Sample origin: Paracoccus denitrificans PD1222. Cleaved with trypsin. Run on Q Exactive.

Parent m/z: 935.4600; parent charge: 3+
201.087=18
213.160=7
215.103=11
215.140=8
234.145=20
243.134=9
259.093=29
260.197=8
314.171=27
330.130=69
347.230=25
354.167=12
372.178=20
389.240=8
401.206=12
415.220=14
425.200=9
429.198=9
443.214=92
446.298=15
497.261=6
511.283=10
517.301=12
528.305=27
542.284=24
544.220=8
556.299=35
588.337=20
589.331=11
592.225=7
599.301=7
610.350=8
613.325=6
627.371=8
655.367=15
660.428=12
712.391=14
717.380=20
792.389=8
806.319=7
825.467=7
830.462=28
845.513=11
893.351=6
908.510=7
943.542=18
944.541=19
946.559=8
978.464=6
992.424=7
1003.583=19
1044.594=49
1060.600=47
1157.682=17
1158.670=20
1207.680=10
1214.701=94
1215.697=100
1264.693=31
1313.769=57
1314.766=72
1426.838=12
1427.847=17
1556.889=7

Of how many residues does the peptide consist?
The peptide is 27 residues long.

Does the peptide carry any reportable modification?
The answer is no.

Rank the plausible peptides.
VDDVDFDSVLSNSFGFGGTNATLVLSK (prob. 0.99)

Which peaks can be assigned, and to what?
234.145 y(2) | 347.230 y(3) | 446.298 y(4) | 660.428 y(6) | 845.513 y(8) | 946.559 y(9) | 1003.583 y(10) | 1060.600 y(11) | 1207.680 y(12) | 1264.693 y(13) | 215.103 b(2) | 330.130 b(3) | 429.198 b(4) | 544.220 b(5) | 806.319 b(7) | 893.351 b(8) | 992.424 b(9) | 215.140 y(4)-NH3(2+) | 401.206 a(4) | 415.220 internal DSVL
Looks chimeric with: LAEEIVGLTLLEAQELK (2+, m/z 935.03): 260.197 y(2) | 314.171 b(3) | 389.240 y(3) | 443.214 b(4) | 517.301 y(4) | 556.299 b(5) | 588.337 y(5) | 655.367 b(6) | 712.391 b(7) | 717.380 y(6) | 830.462 y(7) | 943.542 y(8) | 1044.594 y(9) | 1157.682 y(10) | 1214.701 y(11) | 1313.769 y(12)